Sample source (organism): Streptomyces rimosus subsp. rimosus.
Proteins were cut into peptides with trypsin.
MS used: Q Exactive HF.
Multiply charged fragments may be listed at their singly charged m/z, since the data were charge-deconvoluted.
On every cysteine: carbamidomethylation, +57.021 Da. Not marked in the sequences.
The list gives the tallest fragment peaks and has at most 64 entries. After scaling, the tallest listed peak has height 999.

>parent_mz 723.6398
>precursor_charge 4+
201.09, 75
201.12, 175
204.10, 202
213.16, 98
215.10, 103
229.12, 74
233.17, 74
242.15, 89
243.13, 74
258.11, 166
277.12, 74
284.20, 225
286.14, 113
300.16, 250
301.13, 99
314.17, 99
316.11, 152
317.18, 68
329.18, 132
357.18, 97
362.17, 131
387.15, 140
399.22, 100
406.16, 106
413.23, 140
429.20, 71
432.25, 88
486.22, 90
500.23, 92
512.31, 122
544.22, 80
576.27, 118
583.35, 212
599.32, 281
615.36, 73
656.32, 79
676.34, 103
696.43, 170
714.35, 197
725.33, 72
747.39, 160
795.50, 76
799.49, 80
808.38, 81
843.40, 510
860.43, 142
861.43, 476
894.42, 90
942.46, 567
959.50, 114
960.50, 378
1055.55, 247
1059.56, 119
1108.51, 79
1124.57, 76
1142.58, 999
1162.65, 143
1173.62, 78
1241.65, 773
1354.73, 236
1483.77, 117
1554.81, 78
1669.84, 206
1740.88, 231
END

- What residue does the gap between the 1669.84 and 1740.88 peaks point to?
  Taking the difference yields 71.04, in agreement with alanine (A), residue mass 71.04.

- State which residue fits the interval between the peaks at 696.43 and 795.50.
  It works out to 99.07, which fits valine (V) (residue mass 99.07).

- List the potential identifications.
  1. ALVLADLVAGEVADAEIVSLVEDSVTHR 0.99

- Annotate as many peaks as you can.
  1142.58 y10, 1241.65 y11, 942.46 y8, 843.40 y7, 599.32 y5, 300.16 internal-LAD, 1055.55 y9, 1354.73 y12, 1740.88 y16, 284.20 b3, 583.35 b6, 1669.84 y15, 714.35 y6, 201.12 internal-SL, 696.43 b7, 258.11 internal-AGE, 316.11 internal-DAE, 413.23 y3, 387.15 internal-ADAE, 1483.77 y13, 286.14 internal-GEV, 399.22 internal-VLAD, 314.17 internal-AEI, 213.16 internal-LV, 357.18 internal-VAGE, 1554.81 y14, 795.50 b8, 1124.57 y10-H2O, 201.09 internal-AE, 229.12 internal-DL, 243.13 internal-EI, 429.20 internal-DAEI

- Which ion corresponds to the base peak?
  Identity of m/z 1142.58: y10 - the last 10 residues (SLVEDSVTHR), charge 1+.

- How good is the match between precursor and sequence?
  m/z (calc) = 723.6395; error = +0.5 ppm.

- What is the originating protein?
  Uncharacterized protein (SRIMR7_16155, A0ABY3Z161), residues 12 to 39.

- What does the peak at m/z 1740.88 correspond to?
  The identity of the m/z 1740.88 peak is y16: the last 16 residues (ADAEIVSLVEDSVTHR), charge 1+.